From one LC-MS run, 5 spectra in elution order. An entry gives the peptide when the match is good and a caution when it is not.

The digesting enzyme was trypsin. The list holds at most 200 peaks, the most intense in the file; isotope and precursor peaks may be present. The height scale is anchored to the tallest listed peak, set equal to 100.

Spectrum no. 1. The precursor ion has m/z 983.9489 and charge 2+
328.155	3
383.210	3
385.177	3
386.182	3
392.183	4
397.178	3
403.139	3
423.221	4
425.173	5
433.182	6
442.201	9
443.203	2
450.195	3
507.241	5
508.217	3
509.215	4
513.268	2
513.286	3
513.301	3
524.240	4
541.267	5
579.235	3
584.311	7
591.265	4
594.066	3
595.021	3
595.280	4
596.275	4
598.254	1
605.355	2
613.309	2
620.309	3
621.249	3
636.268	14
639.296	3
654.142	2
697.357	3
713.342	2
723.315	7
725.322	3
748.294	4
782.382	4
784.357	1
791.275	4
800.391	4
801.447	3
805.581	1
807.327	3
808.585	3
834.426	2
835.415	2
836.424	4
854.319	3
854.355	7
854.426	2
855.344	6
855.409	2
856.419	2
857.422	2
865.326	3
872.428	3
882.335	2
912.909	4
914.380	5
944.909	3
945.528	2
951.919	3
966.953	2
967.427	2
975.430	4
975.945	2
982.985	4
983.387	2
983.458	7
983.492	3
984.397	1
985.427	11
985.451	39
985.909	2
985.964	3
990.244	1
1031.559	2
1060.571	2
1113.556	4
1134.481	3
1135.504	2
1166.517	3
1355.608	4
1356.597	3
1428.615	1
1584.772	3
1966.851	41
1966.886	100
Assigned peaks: [(1966.886, "precursor"), (636.268, "y5"), (442.201, "b6"), (854.355, "y7"), (723.315, "y6"), (541.267, "b7"), (425.173, "b6-NH3"), (800.391, "b10"), (595.280, "b8-NH3"), (782.382, "b10-H2O"), (1113.556, "b13"), (1355.608, "y12"), (524.240, "b7-NH3"), (912.909, "y18^2"), (975.430, "precursor-NH3^2"), (328.155, "b4"), (385.177, "b5"), (508.217, "y4"), (443.203, "b6 isotope"), (713.342, "b9")]
Proposed sequence: AANAGGVATSALEMSQN(deam)SMR, 0.50 or AANAGGVATSALEMSQ(deam)NSMR, 0.45

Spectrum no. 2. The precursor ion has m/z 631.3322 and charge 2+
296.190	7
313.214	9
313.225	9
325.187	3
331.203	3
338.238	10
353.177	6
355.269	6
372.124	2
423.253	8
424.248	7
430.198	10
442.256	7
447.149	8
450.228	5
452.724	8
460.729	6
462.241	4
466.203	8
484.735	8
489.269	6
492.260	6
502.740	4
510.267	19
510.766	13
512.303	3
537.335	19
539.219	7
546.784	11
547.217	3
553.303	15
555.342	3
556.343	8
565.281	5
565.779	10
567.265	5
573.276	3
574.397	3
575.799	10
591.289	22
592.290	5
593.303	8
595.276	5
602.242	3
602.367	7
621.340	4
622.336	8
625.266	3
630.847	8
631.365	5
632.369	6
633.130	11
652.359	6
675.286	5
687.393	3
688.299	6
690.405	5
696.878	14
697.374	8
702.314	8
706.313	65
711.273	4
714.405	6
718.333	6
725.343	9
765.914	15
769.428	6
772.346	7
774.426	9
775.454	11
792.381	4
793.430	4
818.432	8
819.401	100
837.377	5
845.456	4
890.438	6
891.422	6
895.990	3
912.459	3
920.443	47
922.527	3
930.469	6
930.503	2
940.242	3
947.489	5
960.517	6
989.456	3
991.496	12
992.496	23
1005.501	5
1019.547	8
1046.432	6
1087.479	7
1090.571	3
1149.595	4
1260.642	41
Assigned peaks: [(819.401, "y7"), (706.313, "y6"), (920.443, "y8"), (992.496, "y9 isotope"), (591.289, "y5"), (537.335, "b6-H2O"), (991.496, "y9"), (565.779, "y11-NH3^2"), (556.343, "b6 isotope"), (424.248, "b5-H2O"), (442.256, "b5"), (460.729, "y8^2"), (688.299, "y6-H2O"), (652.359, "b7-H2O"), (930.469, "b9"), (565.281, "y11-H2O^2"), (592.290, "y5 isotope"), (462.241, "y4"), (331.203, "y3"), (555.342, "b6"), (912.459, "b9-H2O"), (573.276, "y5-H2O"), (1090.571, "y10")]
Proposed sequence: LGVATIDEMVGR selected as M+1, 0.99
Cleavages seen: 8 of 11

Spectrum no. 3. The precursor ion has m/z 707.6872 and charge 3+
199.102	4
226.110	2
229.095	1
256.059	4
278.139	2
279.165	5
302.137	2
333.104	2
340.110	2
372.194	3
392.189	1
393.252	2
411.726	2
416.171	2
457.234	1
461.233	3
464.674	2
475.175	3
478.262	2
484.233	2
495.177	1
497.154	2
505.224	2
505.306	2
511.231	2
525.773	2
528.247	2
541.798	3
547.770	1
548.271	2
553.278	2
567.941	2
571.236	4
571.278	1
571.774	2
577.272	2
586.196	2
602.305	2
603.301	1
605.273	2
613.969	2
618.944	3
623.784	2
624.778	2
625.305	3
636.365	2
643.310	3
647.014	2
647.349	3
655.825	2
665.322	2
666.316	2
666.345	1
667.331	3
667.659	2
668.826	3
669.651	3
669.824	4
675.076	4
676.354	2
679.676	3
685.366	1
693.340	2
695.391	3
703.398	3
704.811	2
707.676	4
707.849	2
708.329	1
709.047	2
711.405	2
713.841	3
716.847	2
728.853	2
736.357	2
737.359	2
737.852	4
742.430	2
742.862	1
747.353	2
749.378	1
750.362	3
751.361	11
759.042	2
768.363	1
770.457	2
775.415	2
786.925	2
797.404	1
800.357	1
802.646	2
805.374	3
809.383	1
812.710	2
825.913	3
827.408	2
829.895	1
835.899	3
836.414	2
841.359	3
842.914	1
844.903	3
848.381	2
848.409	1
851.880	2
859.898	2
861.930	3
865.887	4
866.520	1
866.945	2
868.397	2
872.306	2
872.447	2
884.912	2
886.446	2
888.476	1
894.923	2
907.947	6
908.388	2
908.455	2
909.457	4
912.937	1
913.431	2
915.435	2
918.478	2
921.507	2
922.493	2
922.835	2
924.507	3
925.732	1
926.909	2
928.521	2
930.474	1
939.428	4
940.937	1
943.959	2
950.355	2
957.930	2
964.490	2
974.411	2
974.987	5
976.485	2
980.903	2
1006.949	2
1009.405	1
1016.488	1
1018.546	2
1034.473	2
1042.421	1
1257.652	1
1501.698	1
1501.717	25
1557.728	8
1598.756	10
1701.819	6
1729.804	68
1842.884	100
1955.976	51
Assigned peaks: [(1842.884, "b16"), (1729.804, "b15"), (1955.976, "b17"), (1501.717, "b13"), (751.361, "b13^2"), (1598.756, "b14"), (1701.819, "a15"), (974.987, "y16^2"), (279.165, "y2"), (571.236, "b6-NH3"), (669.824, "b12^2"), (548.271, "b10^2 isotope"), (913.431, "b16-NH3^2"), (547.770, "b10^2"), (1016.488, "y17-H2O^2"), (930.474, "y7"), (912.937, "b16-H2O^2")]
Proposed sequence: ATAQTDNVHRPFYPMLIF, 0.55

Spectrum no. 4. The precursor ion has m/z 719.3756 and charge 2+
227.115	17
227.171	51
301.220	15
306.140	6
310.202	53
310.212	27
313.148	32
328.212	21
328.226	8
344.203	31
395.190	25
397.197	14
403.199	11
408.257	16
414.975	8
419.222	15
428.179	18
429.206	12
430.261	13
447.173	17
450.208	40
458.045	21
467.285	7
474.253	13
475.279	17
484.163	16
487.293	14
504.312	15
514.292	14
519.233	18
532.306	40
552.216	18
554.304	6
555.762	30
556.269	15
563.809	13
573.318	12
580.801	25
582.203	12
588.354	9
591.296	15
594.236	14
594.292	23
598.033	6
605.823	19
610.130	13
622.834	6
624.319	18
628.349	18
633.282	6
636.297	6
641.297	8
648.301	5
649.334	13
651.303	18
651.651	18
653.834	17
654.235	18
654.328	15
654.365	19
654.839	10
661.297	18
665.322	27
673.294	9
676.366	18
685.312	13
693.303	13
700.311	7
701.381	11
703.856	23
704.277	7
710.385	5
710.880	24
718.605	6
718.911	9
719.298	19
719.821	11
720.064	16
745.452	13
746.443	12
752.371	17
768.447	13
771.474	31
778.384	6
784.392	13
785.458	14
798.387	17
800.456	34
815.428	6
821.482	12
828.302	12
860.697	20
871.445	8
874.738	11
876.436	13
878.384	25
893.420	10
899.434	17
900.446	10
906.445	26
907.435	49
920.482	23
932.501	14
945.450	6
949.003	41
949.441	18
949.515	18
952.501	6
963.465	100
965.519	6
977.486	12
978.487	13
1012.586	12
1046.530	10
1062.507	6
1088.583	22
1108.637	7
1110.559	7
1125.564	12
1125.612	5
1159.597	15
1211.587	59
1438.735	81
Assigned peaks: [(963.465, "y8"), (1211.587, "y10"), (227.171, "b2"), (532.306, "b5"), (313.148, "y2"), (555.762, "y9^2"), (310.212, "b3-H2O"), (906.445, "y7"), (710.880, "precursor-NH3^2"), (594.292, "PRPQD internal"), (428.179, "y3"), (653.834, "y11-H2O^2"), (504.312, "a5"), (556.269, "y9^2 isotope"), (785.458, "b7"), (514.292, "b5-H2O"), (768.447, "b7-NH3"), (328.226, "b3"), (1110.559, "y9"), (554.304, "b10-H2O^2"), (945.450, "y8-H2O"), (1125.612, "b10")]
Proposed sequence: IITFGPRPQDFF, 0.99
Error: -6.0 ppm
Cleavages seen: 7 of 11
Termini: one end was not made by the enzyme

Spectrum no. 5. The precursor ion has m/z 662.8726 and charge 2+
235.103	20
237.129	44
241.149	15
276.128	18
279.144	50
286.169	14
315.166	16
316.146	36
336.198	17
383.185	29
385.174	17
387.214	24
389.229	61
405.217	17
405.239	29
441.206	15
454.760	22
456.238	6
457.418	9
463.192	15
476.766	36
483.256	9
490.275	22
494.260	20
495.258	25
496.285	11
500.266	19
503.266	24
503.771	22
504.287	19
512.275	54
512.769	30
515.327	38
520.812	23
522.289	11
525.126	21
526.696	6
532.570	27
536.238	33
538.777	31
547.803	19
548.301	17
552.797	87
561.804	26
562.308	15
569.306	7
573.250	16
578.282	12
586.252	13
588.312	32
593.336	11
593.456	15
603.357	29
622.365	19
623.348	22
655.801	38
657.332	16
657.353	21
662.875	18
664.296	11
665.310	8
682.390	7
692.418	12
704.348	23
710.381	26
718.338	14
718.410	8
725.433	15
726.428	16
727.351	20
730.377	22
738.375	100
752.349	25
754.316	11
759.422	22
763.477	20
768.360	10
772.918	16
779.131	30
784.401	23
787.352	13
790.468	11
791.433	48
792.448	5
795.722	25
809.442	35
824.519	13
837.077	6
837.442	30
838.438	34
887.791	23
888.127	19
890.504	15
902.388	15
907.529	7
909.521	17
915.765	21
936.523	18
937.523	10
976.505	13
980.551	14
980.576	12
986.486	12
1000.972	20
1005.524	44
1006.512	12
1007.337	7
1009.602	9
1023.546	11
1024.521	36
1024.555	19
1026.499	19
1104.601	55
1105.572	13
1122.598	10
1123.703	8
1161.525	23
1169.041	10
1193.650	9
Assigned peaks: [(738.375, "b7"), (552.797, "b11-H2O^2"), (1104.601, "b11-H2O"), (512.275, "b10^2"), (1005.524, "b10-H2O"), (316.146, "b3"), (588.312, "b12-H2O^2"), (837.442, "b8"), (710.381, "a7"), (561.804, "b11^2"), (503.266, "b10-H2O^2"), (503.771, "b10-H2O^2 isotope"), (662.875, "precursor^2"), (936.523, "b9"), (385.174, "b4-H2O"), (562.308, "b11^2 isotope"), (1023.546, "b10"), (937.523, "b9 isotope"), (1122.598, "b11"), (1009.602, "y10"), (1193.650, "b12")]
Proposed sequence: DVTSVVHVVSVAI, 0.98
Error: -6.9 ppm
Cleavages seen: 7 of 12
Termini: one end was not made by the enzyme